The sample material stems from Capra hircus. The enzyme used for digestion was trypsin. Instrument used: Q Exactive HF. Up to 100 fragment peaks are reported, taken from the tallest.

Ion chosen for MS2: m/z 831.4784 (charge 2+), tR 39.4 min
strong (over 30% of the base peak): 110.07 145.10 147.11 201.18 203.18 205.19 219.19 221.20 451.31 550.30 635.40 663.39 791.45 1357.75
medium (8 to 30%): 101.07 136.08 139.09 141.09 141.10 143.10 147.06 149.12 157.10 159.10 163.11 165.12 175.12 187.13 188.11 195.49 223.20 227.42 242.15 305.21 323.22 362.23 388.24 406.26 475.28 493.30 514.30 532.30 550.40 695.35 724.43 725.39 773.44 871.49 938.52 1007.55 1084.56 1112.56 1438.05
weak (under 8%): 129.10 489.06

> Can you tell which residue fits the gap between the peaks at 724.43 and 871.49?
The difference is 147.06, which corresponds to phenylalanine (F), residue mass 147.07.

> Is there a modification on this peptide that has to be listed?
Yes. Modification list: an iTRAQ 8-plex tag on the N-terminus, propionamide on C7 and an iTRAQ 8-plex tag on K9.

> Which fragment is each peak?
451.31 [y1], 791.45 [b5], 550.30 [b3], 663.39 [b4], 635.40 [a4], 938.52 [b6], 406.26 [b1], 305.21 [intact tag], 1112.56 [b7], 871.49 [y4], 101.07 [immonium Q], 493.30 [b2], 532.30 [b3-H2O], 724.43 [y3], 1084.56 [a7], 773.44 [b5-H2O], 475.28 [b2-H2O]

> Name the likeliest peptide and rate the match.
[iTRAQ8plex]-TSGIQFC[Propionamide]VK[iTRAQ8plex]
Estimated confidence: fairly confident, 90%